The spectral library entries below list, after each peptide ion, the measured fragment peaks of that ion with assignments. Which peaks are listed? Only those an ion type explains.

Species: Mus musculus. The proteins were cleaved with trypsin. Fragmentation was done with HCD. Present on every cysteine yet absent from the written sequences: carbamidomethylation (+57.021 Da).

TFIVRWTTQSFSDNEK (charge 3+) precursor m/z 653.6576
101.071 14 imm. Q
102.055 10 imm. E
120.081 52 imm. F
129.102 35 y1-H2O
130.086 19 y1-NH3
147.113 26 y1
159.092 5 imm. W
185.165 19 IV-CO internal
212.103 4 TQ-H2O internal
213.160 9 IV internal
221.128 100 a2
230.113 3 TQ internal
249.123 29 b2
258.144 16 y2-H2O
276.156 6 y2
317.109 3 SDN internal
369.260 4 IVR internal
373.171 7 y3-NH3
390.198 12 y3
505.224 7 y4
592.257 13 y5
617.376 3 b5
739.325 9 y6
799.378 4 y13^2+
826.356 11 y7
846.918 3 y14-H2O^2+
855.925 14 y14^2+
Confidence in the match: high, 99%

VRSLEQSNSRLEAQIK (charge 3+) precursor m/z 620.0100
101.072 21 imm. Q
102.055 5 imm. E
129.103 54 y1-H2O
130.087 54 y1-NH3
147.113 60 y1
173.129 2 SL-CO internal
200.103 6 AQ internal
201.124 2 SL internal
239.150 21 b2-NH3
242.187 2 y2-H2O
243.134 5 LE internal
256.177 8 b2
260.197 19 y2
326.183 3 b3-NH3
343.209 3 b3
371.228 3 y3-NH3
456.294 3 b4
459.293 6 y4
557.341 2 a5
570.790 3 b10-NH3^2+
579.307 12 b10^2+
585.336 21 b5
614.335 8 prec-NH3^3+
635.849 2 b11^2+
691.362 2 b12-H2O^2+
691.855 5 b12-NH3^2+
700.368 50 b12^2+
701.421 2 y6
713.391 6 b6
735.887 39 b13^2+
790.906 3 b14-H2O^2+
791.404 6 b14-NH3^2+
799.916 100 b14^2+
856.458 5 b15^2+
856.952 7 b15^2+ M+1
914.465 6 b8
1140.573 2 b10-NH3
Confidence in the match: high, 99%

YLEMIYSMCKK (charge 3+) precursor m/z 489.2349
102.055 7 imm. E
104.053 4 imm. M
129.102 19 y1-H2O
130.086 15 y1-NH3
133.043 6 imm. C(cam)
136.076 100 imm. Y
147.113 20 y1
215.139 6 LE-CO internal
233.095 9 EM-CO internal
243.134 10 LE internal
249.160 19 a2
261.090 6 EM internal
275.208 4 y2
277.155 6 b2
289.133 8 CK internal
374.172 3 LEM internal
406.198 7 b3
435.239 6 y3
566.279 4 y4
653.311 10 y5
816.374 12 y6
929.459 4 y7
Confidence in the match: high, 99%

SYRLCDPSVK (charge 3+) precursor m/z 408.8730
112.087 9 imm. R-NH3
129.103 95 y1-H2O
130.087 85 y1-NH3
133.043 32 imm. C(cam)
136.076 34 imm. Y
147.113 100 y1
215.636 9 y4^2+
223.108 87 a2
246.181 19 y2
333.213 10 y3
407.203 37 b3
430.266 55 y4
520.289 10 b4
545.250 19 RLCD internal
Confidence in the match: high, 99%

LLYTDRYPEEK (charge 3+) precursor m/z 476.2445
102.055 8 imm. E
129.102 66 y1-H2O
130.086 29 y1-NH3
136.076 100 imm. Y
147.113 39 y1
199.180 30 a2
227.175 6 b2
258.145 15 y2-H2O
276.155 9 y2
502.251 4 y4
519.251 4 y8^2+
536.246 7 YTDR internal
600.780 8 y9^2+
936.441 4 y7
1037.494 8 y8
Confidence in the match: high, 99%